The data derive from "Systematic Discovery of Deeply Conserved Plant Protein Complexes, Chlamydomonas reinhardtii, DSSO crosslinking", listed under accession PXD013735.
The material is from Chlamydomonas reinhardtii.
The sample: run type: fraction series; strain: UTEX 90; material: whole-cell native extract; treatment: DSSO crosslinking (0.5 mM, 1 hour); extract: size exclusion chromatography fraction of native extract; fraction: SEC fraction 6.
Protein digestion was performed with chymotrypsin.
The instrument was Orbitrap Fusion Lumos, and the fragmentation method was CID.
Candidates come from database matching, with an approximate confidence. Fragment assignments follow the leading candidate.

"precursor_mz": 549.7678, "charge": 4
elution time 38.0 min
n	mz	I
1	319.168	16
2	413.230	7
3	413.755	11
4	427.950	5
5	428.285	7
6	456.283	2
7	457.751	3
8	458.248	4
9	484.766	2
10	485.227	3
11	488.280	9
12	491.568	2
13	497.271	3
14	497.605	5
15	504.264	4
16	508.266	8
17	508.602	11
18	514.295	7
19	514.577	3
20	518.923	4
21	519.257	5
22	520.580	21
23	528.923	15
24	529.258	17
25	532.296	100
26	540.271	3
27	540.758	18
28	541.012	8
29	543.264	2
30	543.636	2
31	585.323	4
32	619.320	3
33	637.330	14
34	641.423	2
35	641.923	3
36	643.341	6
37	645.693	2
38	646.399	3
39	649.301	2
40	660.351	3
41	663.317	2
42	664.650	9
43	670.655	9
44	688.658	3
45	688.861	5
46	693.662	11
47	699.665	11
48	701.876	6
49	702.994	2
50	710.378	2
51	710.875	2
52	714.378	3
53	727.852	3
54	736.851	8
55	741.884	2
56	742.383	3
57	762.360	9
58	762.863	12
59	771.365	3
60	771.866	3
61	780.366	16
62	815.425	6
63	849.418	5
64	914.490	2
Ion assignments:
637.330 → y5
319.168 → y5++
670.655 → y17+++
699.665 → y18+++
663.317 → b12++
736.851 → b13++
491.568 → b13+++
780.366 → b14++
520.580 → b14+++
619.320 → y5-H2O
727.852 → b13-H2O++
771.365 → b14-H2O++
771.866 → b14-H2O++ M+1
Best match: VSDQM[Oxidation]VGHRLGEFSPTRTY, 0.90
Modifications: oxidation on M5 | Chemical formula: C94H146N28O31S | Calculated mass: 2195.0430 Da | Matched intensity: 23% | Protein: Small ribosomal subunit protein uS19c (rps19, P59776) | Protein's organism: Chlamydomonas reinhardtii | Order not shown by the fragments: D3-E12, P15-Y19